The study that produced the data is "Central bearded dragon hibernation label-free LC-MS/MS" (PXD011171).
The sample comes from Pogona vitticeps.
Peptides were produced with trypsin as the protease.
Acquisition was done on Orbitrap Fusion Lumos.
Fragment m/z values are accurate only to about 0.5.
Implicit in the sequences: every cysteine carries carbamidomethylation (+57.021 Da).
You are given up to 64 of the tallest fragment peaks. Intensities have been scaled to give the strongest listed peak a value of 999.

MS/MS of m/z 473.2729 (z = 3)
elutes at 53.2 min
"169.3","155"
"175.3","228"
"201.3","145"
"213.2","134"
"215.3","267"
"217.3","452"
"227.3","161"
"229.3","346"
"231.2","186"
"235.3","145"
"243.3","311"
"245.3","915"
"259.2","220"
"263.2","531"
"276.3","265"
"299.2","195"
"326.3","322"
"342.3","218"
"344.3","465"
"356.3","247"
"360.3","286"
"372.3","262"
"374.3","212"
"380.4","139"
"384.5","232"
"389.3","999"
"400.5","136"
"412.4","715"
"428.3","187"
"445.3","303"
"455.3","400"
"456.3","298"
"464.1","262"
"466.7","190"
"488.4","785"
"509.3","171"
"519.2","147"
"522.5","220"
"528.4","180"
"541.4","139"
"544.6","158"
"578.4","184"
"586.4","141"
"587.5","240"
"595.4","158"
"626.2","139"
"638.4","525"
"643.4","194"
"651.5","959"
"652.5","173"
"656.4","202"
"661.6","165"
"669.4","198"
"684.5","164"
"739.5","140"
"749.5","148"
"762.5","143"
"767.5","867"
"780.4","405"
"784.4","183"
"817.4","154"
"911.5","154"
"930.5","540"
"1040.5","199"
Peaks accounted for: 389.3 (y3), 651.5 (y5), 767.5 (b7), 488.4 (y4), 412.4 (b4), 930.5 (b8), 638.4 (b6), 780.4 (y6), 455.3 (y7++), 326.3 (y5++), 276.3 (y2), 384.5 (b7++), 175.3 (y1), 259.2 (y2-NH3), 299.2 (b3), 652.5 (y5 13C), 509.3 (b5), 749.5 (b7-H2O), 762.5 (y6-H2O)
Rank 1: KGIIPEEYVLTR
P(correct): 99%
Modifications: none; Calculated monoisotopic mass: 1416.7977 Da; Bonds covered: 9 of 11; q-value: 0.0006; Protein's organism: Pogona vitticeps